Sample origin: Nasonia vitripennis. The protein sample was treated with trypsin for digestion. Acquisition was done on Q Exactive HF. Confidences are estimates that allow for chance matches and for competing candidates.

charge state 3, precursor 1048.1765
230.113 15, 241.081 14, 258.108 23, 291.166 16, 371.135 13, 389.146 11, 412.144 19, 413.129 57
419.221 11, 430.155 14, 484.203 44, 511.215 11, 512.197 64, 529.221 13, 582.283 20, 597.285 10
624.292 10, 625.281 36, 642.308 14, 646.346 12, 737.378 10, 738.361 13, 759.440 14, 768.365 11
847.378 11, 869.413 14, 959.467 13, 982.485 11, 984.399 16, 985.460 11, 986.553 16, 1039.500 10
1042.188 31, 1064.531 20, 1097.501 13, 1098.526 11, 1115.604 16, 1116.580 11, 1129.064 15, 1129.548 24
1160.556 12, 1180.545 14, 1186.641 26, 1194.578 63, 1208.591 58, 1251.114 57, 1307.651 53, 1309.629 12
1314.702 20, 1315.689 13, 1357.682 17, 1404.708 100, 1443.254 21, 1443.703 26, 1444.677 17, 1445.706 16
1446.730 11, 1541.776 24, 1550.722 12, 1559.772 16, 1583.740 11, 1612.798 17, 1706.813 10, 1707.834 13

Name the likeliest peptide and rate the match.
QEGDVLIMEC(+57.02)ILEAHPVPEITWYQGSK [99%]

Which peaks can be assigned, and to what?
291.17	y3 +GSK
419.22	y4 +Q
582.28	y5 +Y
768.37	y6 +W
869.41	y7 +T
982.49	y8 +I
1208.59	y10 +PE
1307.65	y11 +V
1404.71	y12 +P
1541.78	y13 +H
1612.80	y14 +A
1064.53	y18++
1129.06	y19++ +E
1194.58	y20++ +M
1251.11	y21++ +I
258.11	b2 +QE
430.16	b4 +GD
529.22	b5 +V
642.31	b6 +L
241.08	b2-NH3
412.14	b4-H2O
413.13	b4-NH3
511.22	b5-H2O
512.20	b5-NH3
624.29	b6-H2O
625.28	b6-NH3
737.38	b7-H2O
738.36	b7-NH3
1583.74	b14-H2O
959.47	b17-NH3++
230.11	a2
1042.19	parent-H2O+++

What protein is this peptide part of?
non-specific serine/threonine protein kinase (A0A7M7T6N7), residues 344 to 370.

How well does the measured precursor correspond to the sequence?
By calculation the m/z is 1048.1790, which means an error of -2.4 ppm.

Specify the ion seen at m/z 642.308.
The ion observed at m/z 642.308 is b6. It represents the first 6 residues (QEGDVL), charge 1+.

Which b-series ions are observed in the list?
b2, b4, b5 and b6.